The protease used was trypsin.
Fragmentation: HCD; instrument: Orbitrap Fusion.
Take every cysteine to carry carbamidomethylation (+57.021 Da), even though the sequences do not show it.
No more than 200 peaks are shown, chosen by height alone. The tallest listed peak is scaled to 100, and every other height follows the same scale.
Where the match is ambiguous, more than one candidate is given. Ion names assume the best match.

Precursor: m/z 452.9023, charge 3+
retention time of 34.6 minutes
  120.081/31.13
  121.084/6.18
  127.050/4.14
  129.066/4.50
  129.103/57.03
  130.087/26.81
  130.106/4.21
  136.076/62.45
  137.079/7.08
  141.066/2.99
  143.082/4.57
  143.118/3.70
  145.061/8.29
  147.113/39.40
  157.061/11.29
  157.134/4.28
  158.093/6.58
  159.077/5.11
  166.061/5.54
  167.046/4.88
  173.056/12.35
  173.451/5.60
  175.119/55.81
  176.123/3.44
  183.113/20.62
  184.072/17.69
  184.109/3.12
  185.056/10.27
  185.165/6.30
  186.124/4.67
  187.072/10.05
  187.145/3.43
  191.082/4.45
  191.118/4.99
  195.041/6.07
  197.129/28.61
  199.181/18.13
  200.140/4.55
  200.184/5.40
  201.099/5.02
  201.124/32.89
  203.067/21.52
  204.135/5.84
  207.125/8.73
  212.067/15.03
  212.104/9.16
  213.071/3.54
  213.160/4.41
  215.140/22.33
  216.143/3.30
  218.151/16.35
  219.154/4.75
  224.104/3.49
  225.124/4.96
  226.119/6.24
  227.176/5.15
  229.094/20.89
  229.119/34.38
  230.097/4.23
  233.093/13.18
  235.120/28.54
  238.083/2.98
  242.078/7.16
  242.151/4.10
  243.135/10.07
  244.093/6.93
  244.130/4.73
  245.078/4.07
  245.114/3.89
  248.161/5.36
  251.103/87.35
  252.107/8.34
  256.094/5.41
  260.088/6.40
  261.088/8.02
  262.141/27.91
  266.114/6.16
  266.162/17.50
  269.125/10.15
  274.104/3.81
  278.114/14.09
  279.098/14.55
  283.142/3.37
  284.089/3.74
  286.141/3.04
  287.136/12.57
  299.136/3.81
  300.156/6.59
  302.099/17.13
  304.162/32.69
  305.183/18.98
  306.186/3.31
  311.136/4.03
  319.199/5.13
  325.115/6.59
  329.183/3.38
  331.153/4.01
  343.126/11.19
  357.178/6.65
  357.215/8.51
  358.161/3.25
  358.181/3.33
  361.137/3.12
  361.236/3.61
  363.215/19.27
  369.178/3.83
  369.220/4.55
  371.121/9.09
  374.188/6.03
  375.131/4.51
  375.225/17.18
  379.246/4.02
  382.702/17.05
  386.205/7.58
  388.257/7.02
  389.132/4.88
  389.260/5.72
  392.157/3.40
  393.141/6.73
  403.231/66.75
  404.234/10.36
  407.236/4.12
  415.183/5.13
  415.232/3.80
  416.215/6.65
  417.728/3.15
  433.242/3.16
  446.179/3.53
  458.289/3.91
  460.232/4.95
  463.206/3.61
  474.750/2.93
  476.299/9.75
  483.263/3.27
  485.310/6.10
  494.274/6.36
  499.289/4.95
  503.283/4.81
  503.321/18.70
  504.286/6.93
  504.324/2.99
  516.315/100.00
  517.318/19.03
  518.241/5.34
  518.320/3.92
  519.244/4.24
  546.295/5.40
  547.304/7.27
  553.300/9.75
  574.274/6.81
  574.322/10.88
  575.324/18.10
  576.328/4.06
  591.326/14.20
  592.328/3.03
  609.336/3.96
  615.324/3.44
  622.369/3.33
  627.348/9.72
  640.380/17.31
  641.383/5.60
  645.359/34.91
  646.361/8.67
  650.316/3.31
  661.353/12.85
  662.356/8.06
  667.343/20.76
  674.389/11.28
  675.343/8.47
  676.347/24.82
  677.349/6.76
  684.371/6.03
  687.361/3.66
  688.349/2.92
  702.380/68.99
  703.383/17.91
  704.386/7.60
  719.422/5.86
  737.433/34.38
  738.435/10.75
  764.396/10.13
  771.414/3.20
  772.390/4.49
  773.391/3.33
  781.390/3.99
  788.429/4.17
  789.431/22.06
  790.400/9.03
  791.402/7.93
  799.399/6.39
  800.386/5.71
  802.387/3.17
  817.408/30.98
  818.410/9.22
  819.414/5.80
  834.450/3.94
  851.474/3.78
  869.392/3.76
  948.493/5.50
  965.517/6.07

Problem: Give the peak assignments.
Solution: 147.113 is y1, 262.141 is y2, 375.225 is y3, 503.321 is y4, 640.380 is y5, 737.433 is y6, 369.220 is y6^2, 851.474 is y7, 965.517 is y8, 483.263 is y8^2, 229.119 is b2, 129.103 is y1-18, 130.087 is y1-17, 244.130 is y2-18, 245.114 is y2-17, 357.215 is y3-18, 485.310 is y4-18, 622.369 is y5-18, 719.422 is y6-18, 834.450 is y7-17, 417.728 is y7-17^2, 948.493 is y8-17, 474.750 is y8-17^2, 201.124 is a2, 136.076 is immonium Y, 130.106 is y1-18 isotope, 137.079 is immonium Y isotope, 504.324 is y4 isotope, 641.383 is y5 isotope, 738.435 is y6 isotope

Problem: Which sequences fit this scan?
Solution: IDYNNPHKLDK
Confidence in the match: 0.99
Not ruled out: n/a

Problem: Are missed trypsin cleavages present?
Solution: The number of missed sites is 1: after K8.

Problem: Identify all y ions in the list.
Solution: y1, y2, y3, y4, y5, y6, y7 and y8.